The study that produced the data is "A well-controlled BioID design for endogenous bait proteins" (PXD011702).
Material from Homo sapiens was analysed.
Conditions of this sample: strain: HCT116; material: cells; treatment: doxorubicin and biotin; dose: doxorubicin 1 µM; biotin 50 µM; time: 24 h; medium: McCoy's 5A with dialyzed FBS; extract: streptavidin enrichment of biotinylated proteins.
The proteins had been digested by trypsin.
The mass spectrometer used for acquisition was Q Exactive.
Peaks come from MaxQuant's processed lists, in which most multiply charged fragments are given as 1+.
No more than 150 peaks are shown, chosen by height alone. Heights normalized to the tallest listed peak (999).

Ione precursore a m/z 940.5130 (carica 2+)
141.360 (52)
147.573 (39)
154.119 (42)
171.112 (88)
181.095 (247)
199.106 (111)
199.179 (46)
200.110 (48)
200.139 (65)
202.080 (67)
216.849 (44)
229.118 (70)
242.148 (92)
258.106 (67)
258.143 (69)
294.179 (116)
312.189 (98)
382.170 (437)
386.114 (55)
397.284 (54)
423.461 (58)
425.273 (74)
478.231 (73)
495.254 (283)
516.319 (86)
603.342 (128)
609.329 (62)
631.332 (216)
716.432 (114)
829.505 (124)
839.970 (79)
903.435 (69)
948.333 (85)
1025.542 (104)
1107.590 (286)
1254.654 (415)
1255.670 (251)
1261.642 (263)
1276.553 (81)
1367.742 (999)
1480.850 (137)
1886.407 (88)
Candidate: SNPTILFDYILSQIQK (0.99)
Molecular formula: C87H138N20O26
Calculated mass: 1879.0091 Da
Share of listed intensity explained: 69%
Bonds covered: 9 of 15
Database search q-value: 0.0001
Protein match: THO complex subunit 2 (THOC2, Q8NI27)
Position in protein: 574-589
Organism: Homo sapiens
Measured neutral mass: 1879.011 Da
Specificity: one end was not made by the enzyme
Order taken from the database: S1-N2, P3-T4, D8-Y9, Q13-K16
Annotated peaks:
  516.319 y4
  603.342 y5
  716.432 y6
  829.505 y7
  1107.590 y9
  1254.654 y10
  1367.742 y11
  1480.850 y12
  839.970 y14(2+)
  202.080 b2
  258.143 y2-17
  382.170 b4-18
  495.254 b5-18
  609.329 b6-17
  171.112 PT-28 internal
  181.095 PT-18 internal
  199.106 PT internal
  242.148 QI internal
  294.179 PTI-18 internal
  312.189 PTI internal
  425.273 PTIL internal